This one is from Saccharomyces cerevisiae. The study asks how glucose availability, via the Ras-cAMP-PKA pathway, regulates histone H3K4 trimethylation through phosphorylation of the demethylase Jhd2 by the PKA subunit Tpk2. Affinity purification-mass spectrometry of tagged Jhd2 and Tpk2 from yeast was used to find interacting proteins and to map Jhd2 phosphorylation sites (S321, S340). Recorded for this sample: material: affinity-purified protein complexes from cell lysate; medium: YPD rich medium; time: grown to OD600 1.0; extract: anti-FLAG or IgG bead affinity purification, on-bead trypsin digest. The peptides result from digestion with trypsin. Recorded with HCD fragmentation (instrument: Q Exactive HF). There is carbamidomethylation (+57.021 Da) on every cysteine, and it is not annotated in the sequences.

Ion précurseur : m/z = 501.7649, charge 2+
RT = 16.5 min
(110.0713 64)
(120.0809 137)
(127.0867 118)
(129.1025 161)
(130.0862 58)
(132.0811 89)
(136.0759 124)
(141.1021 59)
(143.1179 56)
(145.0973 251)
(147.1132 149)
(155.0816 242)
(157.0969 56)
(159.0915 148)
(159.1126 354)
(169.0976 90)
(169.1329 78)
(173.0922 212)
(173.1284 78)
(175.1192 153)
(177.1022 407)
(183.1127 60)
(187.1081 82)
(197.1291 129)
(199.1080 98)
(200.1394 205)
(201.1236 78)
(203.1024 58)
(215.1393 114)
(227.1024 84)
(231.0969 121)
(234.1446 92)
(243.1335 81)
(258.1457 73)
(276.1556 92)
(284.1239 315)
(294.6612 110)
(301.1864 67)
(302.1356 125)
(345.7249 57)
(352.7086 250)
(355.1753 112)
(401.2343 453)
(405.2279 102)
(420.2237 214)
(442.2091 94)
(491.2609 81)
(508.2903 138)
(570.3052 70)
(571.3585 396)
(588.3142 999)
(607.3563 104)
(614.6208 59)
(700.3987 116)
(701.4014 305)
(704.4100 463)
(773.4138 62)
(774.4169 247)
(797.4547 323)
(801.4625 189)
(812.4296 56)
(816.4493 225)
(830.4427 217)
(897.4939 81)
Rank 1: ATELPAWSK
Estimated confidence: secure
Lower-ranked matches: none close
Precursor mass error: -2.9 ppm
Cleavages seen: 7 of 8
Protein match: Glucose-6-phosphate isomerase (PGI1, P12709)
Protein positions: 12-20
Protein's organism: Saccharomyces cerevisiae
Peptide ends: one end was not made by the enzyme
Order not shown by the fragments: A1-T2
Labelled peaks: y(1)-H2O+ = 129.1025 | y(1)-NH3+ = 130.0862 | a(2)+ = 145.0973 | y(1)+ = 147.1132 | b(2)-H2O+ = 155.0816 | W immonium = 159.0915 | b(2)+ = 173.0922 | y(2)+ = 234.1446 | b(3)-H2O+ = 284.1239 | y(5)++ = 294.6612 | b(3)+ = 302.1356 | internal-PAW = 355.1753 | y(3)+ = 420.2237 | internal-PAWS = 442.2091 | y(4)+ = 491.2609 | y(5)-H2O+ = 570.3052 | y(5)+ = 588.3142 | y(6)+ = 701.4014 | y(7)-H2O+ = 812.4296 | y(7)+ = 830.4427